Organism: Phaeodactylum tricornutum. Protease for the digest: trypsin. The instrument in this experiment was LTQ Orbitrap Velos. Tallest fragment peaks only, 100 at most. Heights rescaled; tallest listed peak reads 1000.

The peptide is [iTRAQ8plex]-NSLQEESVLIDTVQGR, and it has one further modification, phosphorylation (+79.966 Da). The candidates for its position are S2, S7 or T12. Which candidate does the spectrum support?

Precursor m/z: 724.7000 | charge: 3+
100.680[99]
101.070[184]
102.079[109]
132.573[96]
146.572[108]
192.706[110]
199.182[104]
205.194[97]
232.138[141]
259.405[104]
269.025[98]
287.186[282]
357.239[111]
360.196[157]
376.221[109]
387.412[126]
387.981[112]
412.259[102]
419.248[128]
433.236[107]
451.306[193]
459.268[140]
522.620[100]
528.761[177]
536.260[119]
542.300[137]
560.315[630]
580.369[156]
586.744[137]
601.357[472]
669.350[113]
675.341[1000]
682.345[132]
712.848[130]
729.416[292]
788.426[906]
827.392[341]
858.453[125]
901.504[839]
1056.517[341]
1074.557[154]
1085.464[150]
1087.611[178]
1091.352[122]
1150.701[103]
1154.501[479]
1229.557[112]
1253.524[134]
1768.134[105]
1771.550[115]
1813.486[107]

b4 at 827.392, b6 at 1085.464 and y10 at 1087.611 will fit S2 but will not fit S7. Supporting ion data: y6 at 675.341, y7 at 788.426 and y8 at 901.504. Fit: S2, not T12. [iTRAQ8plex]-NS[Phospho]LQEESVLIDTVQGR, modified at S2.

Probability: 0.99
Ions assigned: {"imm Q": 101.070, "y2": 232.138, "y3": 360.196, "b1": 419.248, "y4": 459.268, "y5-H2O": 542.300, "y5": 560.315, "b3-H3PO4": 601.357, "y6": 675.341, "b4-H3PO4": 729.416, "y7": 788.426, "b4": 827.392, "b5-H3PO4": 858.453, "y8": 901.504, "b7-H3PO4": 1074.557, "b6": 1085.464, "y10": 1087.611, "b7-H2O": 1154.501}